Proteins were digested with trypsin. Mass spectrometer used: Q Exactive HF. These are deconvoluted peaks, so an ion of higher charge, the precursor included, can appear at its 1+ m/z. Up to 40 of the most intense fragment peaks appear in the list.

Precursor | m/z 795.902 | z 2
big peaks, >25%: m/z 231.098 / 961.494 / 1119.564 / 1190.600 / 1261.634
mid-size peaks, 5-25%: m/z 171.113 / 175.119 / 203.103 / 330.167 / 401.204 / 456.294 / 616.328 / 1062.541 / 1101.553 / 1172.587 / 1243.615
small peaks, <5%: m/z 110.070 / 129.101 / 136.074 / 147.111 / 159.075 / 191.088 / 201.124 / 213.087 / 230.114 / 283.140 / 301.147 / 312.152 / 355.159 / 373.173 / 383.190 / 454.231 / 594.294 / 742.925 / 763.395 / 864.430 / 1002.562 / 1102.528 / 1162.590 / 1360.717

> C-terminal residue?
R, arginine.

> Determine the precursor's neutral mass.
The value is 1589.789 Da, the product of (m/z − 1.00728) and 2.

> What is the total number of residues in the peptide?
Number of residues: 15.

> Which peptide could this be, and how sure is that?
TEVAAGTPTFC[Carbamidomethyl]PALR (prob. 99%)

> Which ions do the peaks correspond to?
171.113  internal VA
175.119  y1
203.103  a2
213.087  b2-H2O
230.114  internal AGT
231.098  b2
330.167  b3
383.190  b4-H2O
401.204  b4
454.231  b5-H2O
456.294  y4
616.328  y5
763.395  y6
961.494  y8
1062.541  y9
1101.553  y10-H2O
1102.528  y10-NH3
1119.564  y10
1172.587  y11-H2O
1190.600  y11
1261.634  y12
1360.717  y13